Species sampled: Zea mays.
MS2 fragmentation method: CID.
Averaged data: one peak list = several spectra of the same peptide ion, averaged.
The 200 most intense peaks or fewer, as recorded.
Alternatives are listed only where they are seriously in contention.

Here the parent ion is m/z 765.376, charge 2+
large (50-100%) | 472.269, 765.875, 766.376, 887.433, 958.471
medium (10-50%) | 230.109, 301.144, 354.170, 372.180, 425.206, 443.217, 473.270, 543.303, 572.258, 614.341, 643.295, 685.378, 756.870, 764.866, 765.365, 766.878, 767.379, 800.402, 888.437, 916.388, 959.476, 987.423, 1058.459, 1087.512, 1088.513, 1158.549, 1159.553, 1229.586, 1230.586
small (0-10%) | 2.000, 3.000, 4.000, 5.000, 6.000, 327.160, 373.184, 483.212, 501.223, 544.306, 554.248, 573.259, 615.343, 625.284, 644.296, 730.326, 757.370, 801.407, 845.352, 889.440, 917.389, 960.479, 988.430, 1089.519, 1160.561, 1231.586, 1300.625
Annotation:
230.109 b3
301.144 b4
354.170 b5-H2O
372.180 b5
373.184 b5 M+1
425.206 b6-H2O
443.217 b6
472.269 y4
473.270 y4 M+1
543.303 y5
544.306 y5 M+1
554.248 b7-H2O
572.258 b7
573.259 b7 M+1
614.341 y6
615.343 y6 M+1
625.284 b8-H2O
643.295 b8
644.296 b8 M+1
685.378 y7
730.326 b9
765.365 prec²⁺
800.402 y8
801.407 y8 M+1
845.352 b10
887.433 y9
888.437 y9 M+1
889.440 y9 M+2
916.388 b11
917.389 b11 M+1
958.471 y10
959.476 y10 M+1
960.479 y10 M+2
987.423 b12
988.430 b12 M+1
1058.459 b13
1087.512 y11
1088.513 y11 M+1
1089.519 y11 M+2
1158.549 y12
1159.553 y12 M+1
1160.561 y12 M+2
1229.586 y13
1230.586 y13 M+1
1231.586 y13 M+2
1300.625 y14
Hits:
1. SAAAAAEASDAAAPVEK, very high
Mods: none; Calculated monoisotopic mass: 1528.7369 Da; Backbone bonds with an ion: 11 of 16; Residues whose order the peaks leave open: S1-A3, P14-K17